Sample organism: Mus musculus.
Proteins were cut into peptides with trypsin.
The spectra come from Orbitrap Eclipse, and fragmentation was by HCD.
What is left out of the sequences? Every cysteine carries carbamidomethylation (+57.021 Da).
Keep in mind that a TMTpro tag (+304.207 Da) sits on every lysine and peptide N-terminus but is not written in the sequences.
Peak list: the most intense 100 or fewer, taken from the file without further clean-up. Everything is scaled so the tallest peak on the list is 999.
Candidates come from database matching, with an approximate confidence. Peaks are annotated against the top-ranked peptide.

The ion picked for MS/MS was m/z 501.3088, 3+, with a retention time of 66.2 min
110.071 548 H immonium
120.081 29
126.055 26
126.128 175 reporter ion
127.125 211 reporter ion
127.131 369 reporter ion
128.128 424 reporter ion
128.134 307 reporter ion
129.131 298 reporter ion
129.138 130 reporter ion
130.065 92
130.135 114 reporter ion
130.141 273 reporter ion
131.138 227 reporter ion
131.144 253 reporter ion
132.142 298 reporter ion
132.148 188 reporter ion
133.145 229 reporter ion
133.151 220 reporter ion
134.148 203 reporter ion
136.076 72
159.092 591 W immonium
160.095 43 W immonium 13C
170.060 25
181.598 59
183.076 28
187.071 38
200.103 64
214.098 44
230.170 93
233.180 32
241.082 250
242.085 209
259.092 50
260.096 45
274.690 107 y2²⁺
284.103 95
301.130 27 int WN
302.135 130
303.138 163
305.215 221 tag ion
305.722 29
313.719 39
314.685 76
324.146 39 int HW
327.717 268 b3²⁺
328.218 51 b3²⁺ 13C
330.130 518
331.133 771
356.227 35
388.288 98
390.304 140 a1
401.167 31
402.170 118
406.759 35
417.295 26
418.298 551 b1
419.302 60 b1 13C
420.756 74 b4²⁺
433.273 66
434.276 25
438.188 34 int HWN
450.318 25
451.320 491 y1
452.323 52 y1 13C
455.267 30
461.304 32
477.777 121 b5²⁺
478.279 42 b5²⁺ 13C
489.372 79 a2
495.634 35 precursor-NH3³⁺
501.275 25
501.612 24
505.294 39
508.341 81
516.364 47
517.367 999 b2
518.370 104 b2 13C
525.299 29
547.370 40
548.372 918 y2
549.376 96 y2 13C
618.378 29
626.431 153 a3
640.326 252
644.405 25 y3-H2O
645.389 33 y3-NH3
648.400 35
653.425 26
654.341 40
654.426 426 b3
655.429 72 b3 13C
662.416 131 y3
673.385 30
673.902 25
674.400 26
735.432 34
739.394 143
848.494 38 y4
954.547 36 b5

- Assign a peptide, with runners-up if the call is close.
  1. LVHWNPK 0.99

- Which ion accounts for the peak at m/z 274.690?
  The peak at m/z 274.690 is the ion y2²⁺, which here means the last 2 residues (PK), charge 2+.

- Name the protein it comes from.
  Carbonic anhydrase 3 (Ca3, P16015), residues 120 to 126.

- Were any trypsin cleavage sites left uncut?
  It has none.